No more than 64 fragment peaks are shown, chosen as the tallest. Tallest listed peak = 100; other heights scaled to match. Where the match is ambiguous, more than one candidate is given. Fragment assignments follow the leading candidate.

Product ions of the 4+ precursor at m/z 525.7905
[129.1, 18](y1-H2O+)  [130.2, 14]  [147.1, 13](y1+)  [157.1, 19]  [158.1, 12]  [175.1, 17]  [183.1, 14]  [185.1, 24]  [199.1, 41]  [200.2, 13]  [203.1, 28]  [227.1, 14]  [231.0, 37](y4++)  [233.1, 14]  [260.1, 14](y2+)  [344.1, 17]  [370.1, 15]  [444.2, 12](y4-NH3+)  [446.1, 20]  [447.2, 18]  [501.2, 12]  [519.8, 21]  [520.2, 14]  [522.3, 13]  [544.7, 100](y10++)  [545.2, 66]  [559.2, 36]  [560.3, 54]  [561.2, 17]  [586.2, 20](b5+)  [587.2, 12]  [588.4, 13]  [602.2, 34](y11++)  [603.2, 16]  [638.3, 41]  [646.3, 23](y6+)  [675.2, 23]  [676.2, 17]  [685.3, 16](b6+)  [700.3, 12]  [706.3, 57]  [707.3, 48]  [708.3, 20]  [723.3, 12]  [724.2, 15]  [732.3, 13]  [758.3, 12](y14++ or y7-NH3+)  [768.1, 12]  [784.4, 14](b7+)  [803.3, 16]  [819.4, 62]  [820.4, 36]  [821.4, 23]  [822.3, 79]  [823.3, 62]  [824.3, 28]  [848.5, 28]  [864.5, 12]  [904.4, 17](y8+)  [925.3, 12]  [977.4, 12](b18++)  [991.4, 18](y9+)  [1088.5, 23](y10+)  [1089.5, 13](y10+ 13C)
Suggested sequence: IKNVMVVLDPSEEGKNSLK
Certainty: very strong
Molecular formula: C91H158N24O30S
Precursor mass error: +1.5 ppm
Matched intensity: 25%
Source protein: UspA (Tery_4503, Q10W85)
Species: Trichodesmium erythraeum

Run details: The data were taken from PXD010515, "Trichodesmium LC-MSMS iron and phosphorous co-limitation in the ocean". Organism: Trichodesmium erythraeum IMS101. The sample: strain: IMS101. The proteins were cleaved with trypsin. The spectra were recorded on Orbitrap Fusion. The fragment scans are low resolution (about ±0.5 m/z).